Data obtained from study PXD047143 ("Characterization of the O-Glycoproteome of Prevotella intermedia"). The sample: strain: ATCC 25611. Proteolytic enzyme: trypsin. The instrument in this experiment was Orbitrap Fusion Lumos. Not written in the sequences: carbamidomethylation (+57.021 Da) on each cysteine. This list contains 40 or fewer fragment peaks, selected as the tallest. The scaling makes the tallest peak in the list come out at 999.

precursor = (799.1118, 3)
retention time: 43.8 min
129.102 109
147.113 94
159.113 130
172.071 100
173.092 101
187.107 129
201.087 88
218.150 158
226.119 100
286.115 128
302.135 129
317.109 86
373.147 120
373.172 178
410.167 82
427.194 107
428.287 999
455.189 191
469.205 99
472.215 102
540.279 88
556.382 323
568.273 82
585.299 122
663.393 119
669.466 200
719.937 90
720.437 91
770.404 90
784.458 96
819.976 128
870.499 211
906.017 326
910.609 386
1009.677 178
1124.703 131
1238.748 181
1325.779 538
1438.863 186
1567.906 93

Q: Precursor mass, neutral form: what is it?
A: 2394.314 Da, calculated as (m/z − 1.00728) × 3.

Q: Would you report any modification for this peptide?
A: Negative.

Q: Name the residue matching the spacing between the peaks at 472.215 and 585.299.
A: The separation is 113.084, consistent with leucine or isoleucine (L/I) at residue mass 113.084.

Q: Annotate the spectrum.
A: 129.10 y1-H2O, 147.11 y1, 159.11 a2, 172.07 internal NG, 173.09 internal AT, 187.11 b2, 201.09 internal AE, 218.15 y2, 286.12 internal NGN, 302.14 internal TAE, 317.11 internal SND, 373.15 internal SNGN, 373.17 internal ATAE, 428.29 y4, 455.19 b5-NH3, 472.22 b5, 556.38 y5, 568.27 b6-NH3, 585.30 b6, 663.39 y12(2+), 669.47 y6, 719.94 y13(2+), 720.44 y13(2+) 13C, 784.46 y14(2+), 819.98 y15(2+), 870.50 y16(2+), 906.02 y17(2+), 910.61 y8, 1009.68 y9, 1124.70 y10, 1238.75 y11, 1325.78 y12, 1438.86 y13, 1567.91 y14

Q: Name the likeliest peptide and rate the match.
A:
* VSNGNIATAEISNDVLQLKPLAK (99%)

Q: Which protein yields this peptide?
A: Peptidase (CLI71_03815, A0A2A6EGU5), residues 787 to 809 (shared; other genes: 2).

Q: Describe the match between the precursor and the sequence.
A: Referenced to the computed m/z of 799.1112, the error is +0.7 ppm.

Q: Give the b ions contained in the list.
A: b2, b5 and b6.